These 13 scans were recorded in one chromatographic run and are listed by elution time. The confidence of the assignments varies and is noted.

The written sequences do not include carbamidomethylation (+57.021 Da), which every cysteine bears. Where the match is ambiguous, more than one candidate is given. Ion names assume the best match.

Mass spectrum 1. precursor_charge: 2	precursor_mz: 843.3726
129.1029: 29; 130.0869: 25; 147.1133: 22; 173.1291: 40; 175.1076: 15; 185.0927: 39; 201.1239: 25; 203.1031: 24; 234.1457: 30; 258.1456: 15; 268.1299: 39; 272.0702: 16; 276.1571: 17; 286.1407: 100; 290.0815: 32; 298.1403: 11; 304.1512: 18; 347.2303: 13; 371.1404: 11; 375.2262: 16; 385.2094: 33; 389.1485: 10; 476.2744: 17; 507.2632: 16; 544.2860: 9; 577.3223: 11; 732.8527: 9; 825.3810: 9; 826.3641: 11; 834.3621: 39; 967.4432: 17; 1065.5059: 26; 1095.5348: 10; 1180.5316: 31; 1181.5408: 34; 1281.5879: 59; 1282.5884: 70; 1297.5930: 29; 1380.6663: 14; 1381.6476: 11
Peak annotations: y1 +K = 147.11, y2 +S = 234.15, y3 +L = 347.23, y4 +C = 507.26, y8 = 967.44, y9 +K = 1095.53, y11 +SD = 1297.59, b2 +EC = 290.08, b3 +V = 389.15, y1-H2O = 129.10, y1-NH3 = 130.09, b2-H2O = 272.07, b3-H2O = 371.14, precursor-H2O^2 = 834.36
Interpretation: ECVSDKSNQMCLSK 0.99
Monoisotopic mass: 1684.7219 Da
Mass error: +5.2 ppm

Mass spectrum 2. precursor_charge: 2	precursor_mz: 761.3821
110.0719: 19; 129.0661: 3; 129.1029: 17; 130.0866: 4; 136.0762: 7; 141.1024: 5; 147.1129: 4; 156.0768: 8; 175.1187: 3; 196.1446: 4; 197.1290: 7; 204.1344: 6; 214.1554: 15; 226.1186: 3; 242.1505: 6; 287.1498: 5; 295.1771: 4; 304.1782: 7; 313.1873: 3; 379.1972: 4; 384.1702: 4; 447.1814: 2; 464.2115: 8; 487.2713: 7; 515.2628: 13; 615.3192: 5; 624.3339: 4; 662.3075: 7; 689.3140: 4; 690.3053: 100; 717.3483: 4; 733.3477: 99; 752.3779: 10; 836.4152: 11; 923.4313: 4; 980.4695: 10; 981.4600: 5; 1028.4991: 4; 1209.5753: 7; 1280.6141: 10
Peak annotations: y1 +K = 147.11, y6 = 624.33, y8 +PD = 836.42, y10 +GS = 980.47, y12 +TQ = 1209.58, y13 +A = 1280.61, b2 +QI = 242.15, b3 +A = 313.19, y1-H2O = 129.10, y1-NH3 = 130.09, b3-H2O = 295.18, a2 = 214.16, precursor-H2O^2 = 752.38, imm. Y = 136.08
Interpretation: QIATQGSPDGTGYVK 0.90
Monoisotopic mass: 1520.7471 Da
Mass error: +1.7 ppm

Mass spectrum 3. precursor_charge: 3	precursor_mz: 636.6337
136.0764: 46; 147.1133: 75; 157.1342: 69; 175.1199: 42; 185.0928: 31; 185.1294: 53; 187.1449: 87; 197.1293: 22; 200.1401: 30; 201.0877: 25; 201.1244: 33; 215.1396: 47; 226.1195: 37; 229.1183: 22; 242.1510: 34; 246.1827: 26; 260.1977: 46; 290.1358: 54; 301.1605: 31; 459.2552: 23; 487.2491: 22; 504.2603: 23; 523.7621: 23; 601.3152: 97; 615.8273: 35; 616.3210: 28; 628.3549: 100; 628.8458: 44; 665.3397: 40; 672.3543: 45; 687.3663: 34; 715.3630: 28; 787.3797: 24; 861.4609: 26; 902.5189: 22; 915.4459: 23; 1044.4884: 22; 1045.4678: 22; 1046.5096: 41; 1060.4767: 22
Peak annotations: y1 +K = 147.11, y2 +L = 260.20, b2 +LA = 185.13, a2 = 157.13
Interpretation: LAETGNDKMECANVDLK 0.60

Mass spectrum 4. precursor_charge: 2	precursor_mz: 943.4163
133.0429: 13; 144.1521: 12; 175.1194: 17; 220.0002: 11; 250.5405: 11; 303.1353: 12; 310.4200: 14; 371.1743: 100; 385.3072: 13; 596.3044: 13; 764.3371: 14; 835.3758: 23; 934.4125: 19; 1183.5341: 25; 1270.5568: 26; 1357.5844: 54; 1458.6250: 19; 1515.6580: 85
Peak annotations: y1 +R = 175.12, y6 = 764.34, y7 +A = 835.38, y10 +NSF = 1183.53, y11 +S = 1270.56, y12 +S = 1357.58, y13 +T = 1458.63, y14 +G = 1515.66, b3 +CPL = 371.17, a1 = 133.04, precursor-H2O^2 = 934.41
Interpretation: CPLGTSSNSFASECNVR 0.99
Monoisotopic mass: 1884.8094 Da
Mass error: +4.6 ppm

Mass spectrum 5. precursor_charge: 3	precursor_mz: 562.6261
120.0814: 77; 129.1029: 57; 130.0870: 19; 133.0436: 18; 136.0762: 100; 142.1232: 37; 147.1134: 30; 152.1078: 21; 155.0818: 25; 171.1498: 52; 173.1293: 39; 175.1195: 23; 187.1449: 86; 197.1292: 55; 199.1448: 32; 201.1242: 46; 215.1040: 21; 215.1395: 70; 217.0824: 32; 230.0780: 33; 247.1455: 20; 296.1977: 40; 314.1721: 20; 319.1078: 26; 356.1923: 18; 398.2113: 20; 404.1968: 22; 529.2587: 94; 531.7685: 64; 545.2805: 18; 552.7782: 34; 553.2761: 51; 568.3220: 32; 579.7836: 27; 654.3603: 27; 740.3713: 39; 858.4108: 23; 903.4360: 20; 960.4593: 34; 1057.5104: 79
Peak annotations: y1 +K = 147.11, y5 = 568.32, y7 +GD = 740.37, y8 +Y = 903.44, y9 +G = 960.46, y10 +P = 1057.51, y10^2 = 529.26, y11^2 +T = 579.78, b2 +LT = 215.14, y1-H2O = 129.10, y1-NH3 = 130.09, b2-H2O = 197.13, b3-H2O = 296.20, a2 = 187.14, int PG = 155.08, int VV-CO = 171.15, int TV-CO = 173.13, int VV = 199.14, int TV = 201.12, int VD = 215.10, int DT = 217.08, int GDG = 230.08, int VVD = 314.17, imm. Y = 136.08
Interpretation: LTVVDTPGYGDGINHK 0.99
Monoisotopic mass: 1684.8420 Da
Mass error: +8.5 ppm

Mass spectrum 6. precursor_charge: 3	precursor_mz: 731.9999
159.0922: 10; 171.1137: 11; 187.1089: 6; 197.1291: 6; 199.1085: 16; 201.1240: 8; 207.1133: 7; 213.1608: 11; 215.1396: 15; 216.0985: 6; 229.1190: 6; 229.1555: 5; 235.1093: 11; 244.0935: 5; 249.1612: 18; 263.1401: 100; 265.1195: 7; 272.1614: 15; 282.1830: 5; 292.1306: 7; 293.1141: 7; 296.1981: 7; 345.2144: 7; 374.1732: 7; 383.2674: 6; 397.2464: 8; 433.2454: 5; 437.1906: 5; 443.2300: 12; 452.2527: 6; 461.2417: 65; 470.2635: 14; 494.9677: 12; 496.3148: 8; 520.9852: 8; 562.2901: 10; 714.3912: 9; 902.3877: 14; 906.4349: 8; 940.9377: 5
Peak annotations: y7 = 906.43, b3-H2O = 374.17, a2 = 249.16
Interpretation: IYDFNEDDYICENDLKK 0.60

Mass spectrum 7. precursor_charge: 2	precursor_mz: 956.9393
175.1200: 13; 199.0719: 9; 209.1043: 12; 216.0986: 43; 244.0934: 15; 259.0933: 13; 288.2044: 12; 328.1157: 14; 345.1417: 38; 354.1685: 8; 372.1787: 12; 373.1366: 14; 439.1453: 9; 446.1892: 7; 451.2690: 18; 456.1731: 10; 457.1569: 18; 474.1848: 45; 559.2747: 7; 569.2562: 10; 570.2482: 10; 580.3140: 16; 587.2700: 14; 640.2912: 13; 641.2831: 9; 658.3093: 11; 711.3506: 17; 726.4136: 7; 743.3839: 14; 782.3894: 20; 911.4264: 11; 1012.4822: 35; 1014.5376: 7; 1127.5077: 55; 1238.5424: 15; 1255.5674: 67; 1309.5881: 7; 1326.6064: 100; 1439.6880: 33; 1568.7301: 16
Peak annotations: y1 +R = 175.12, y2 +L = 288.20, y3 +Y = 451.27, y4 +E = 580.31, y5 +M = 711.35, y6 +A = 782.39, y7 +E = 911.43, y8 +T = 1012.48, y9 +D = 1127.51, y10 +Q = 1255.57, y11 +A = 1326.61, y12 +L = 1439.69, y13 +E = 1568.73, b2 +TN = 216.10, b3 +E = 345.14, b4 +E = 474.18, b5 +L = 587.27, b6 +A = 658.31, y10-NH3 = 1238.54, y11-NH3 = 1309.59, b2-NH3 = 199.07, b3-NH3 = 328.12, b4-H2O = 456.17, b4-NH3 = 457.16, b5-H2O = 569.26, b5-NH3 = 570.25, b6-H2O = 640.29, b6-NH3 = 641.28, a4 = 446.19, a5 = 559.27, int NE = 244.09, int EE = 259.09, int EEL-H2O = 354.17, int EEL = 372.18, int NEE = 373.14
Interpretation: TNEELAQDTEAMEYLR 0.99
Monoisotopic mass: 1911.8520 Da
Mass error: +6.3 ppm

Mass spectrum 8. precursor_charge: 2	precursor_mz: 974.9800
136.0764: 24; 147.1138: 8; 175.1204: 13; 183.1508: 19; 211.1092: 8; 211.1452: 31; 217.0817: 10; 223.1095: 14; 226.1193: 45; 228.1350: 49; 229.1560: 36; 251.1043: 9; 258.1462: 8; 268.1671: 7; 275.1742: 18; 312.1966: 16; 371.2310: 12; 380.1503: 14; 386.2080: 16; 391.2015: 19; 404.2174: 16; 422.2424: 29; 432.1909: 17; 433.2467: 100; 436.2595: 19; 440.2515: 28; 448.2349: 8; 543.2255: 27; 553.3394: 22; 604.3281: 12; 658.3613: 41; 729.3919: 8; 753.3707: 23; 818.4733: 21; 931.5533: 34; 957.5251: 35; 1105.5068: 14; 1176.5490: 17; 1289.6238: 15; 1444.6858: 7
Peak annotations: y1 +R = 175.12, y3 +SW = 448.23, y9 = 1105.51, y10 +A = 1176.55, y11 +L = 1289.62
Interpretation: KTGELMLADVVDNDSWR 0.90
Monoisotopic mass: 1947.9360 Da
Mass error: +4.8 ppm

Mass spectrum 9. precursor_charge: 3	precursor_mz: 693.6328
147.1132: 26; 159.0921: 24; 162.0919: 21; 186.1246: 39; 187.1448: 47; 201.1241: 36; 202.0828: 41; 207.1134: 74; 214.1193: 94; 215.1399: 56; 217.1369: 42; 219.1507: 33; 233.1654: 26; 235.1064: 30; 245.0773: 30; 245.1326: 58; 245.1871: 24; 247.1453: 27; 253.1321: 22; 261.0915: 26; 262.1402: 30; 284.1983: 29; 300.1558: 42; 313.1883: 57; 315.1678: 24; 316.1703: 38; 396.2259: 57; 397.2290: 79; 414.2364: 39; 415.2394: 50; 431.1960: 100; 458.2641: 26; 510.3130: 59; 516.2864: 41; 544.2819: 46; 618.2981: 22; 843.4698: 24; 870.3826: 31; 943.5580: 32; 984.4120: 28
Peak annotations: y1 +K = 147.11, y2 +D = 262.14, y4 +PV = 458.26, y5 +C = 618.30, y7 +HD = 870.38, b2 +FS = 235.11, a2 = 207.11
Interpretation: FSEDEIDEMLHDCPVDK 0.90
Monoisotopic mass: 2077.8609 Da
Mass error: +7.5 ppm

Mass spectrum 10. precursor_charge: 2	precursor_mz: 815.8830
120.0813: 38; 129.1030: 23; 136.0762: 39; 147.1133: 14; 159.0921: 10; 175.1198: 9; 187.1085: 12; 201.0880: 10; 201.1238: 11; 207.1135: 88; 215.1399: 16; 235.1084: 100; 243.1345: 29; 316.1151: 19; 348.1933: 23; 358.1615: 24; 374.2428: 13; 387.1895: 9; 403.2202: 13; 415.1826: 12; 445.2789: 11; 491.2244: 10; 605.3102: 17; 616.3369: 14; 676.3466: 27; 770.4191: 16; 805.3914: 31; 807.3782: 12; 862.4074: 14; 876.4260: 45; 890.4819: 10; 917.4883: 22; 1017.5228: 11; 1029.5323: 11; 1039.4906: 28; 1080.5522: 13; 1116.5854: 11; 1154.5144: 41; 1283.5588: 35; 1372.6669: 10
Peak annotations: y1 +K = 147.11, y3 +NL = 374.24, y4 +A = 445.28, y5 +C = 605.31, y6 +A = 676.35, y7 +E = 805.39, y8 +A = 876.43, y9 +Y = 1039.49, y10 +D = 1154.51, y11 +E = 1283.56, b2 +SF = 235.11, b3 +L = 348.19, y1-H2O = 129.10, a2 = 207.11, int AE = 201.09, int LE-CO = 215.14, int LE = 243.13, int LED = 358.16, imm. F = 120.08, imm. Y = 136.08
Interpretation: SFLEDYAEACANLK 0.99
Monoisotopic mass: 1629.7345 Da
Mass error: +10.4 ppm

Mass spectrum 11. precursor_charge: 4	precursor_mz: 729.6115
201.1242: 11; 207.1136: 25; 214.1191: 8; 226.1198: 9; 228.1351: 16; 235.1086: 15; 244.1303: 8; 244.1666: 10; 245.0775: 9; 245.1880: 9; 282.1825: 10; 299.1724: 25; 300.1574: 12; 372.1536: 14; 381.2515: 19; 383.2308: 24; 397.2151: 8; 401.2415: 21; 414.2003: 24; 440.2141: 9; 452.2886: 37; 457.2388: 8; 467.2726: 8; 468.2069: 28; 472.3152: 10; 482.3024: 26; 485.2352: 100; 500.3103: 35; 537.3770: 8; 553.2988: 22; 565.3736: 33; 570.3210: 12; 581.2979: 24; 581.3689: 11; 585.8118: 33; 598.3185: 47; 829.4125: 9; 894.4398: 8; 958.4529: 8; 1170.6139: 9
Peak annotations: y7 = 829.41, y8 +E = 958.45, y23^3 = 894.44, b2 +FS = 235.11, a2 = 207.11
Interpretation: FSDEQVDDILRDAPIDKEGFLDYSK 0.60

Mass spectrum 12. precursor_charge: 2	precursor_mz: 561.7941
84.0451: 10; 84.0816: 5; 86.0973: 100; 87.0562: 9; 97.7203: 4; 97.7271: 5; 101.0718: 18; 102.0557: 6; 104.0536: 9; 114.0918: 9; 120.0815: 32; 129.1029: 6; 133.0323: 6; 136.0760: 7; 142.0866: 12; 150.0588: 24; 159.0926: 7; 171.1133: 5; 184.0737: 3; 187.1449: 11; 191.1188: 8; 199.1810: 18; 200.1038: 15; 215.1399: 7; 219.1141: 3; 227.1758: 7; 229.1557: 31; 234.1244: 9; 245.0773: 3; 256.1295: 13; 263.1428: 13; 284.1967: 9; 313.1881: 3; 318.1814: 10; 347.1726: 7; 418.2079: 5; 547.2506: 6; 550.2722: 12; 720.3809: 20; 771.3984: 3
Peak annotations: y5 = 550.27, y7 +GI = 720.38, b1 +(ac)-V = 142.09, b2 +N = 256.13, a1 = 114.09, int GI = 171.11, int FGI = 318.18, imm. L/I = 86.10, imm. N = 87.06, imm. F = 120.08
Interpretation: (ac)-VNFGINGFGR 0.90
Monoisotopic mass: 1121.5618 Da
Mass error: +10.6 ppm

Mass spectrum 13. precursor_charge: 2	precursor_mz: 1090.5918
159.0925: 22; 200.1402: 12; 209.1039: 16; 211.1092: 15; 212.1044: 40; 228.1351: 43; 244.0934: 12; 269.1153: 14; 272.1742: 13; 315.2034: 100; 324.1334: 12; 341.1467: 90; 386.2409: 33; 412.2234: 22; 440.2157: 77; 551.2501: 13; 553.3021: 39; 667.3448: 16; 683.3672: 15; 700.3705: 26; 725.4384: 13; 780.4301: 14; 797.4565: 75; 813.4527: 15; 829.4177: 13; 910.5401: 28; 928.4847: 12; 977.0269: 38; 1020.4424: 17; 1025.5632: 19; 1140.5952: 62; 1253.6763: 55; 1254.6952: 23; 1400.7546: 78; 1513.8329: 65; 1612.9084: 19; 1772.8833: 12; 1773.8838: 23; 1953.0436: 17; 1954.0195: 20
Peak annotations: y3 +PAK = 315.20, y4 +A = 386.24, y8 = 797.46, y9 +L = 910.54, y10 +D = 1025.56, y11 +D = 1140.60, y12 +L = 1253.68, y13 +F = 1400.75, y14 +L = 1513.83, y15 +V = 1612.91, y18 +PNE = 1953.04, y18^2 = 977.03, b2 +VQ = 228.14, b6 = 667.34, b7 +L = 780.43, y7-NH3 = 683.37, b2-NH3 = 211.11, b5-NH3 = 551.25, a2 = 200.14, int PN = 212.10, int NE = 244.09, int PNE = 341.15, int LPSN = 412.22, int PNEV = 440.22, int PNEVL = 553.30, int PNEVLF = 700.37
Interpretation: VQPNEVLFLDDLPSNLAPAK 0.99
Monoisotopic mass: 2179.1525 Da
Mass error: +7.6 ppm

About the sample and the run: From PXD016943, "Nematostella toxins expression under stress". Source organism: Nematostella vectensis. Sample details: material: whole polyps (3 females pooled); strain: North Carolina population; treatment: control (20 °C, normal conditions). Proteolysis was carried out with trypsin. Acquisition: HCD on Q Exactive.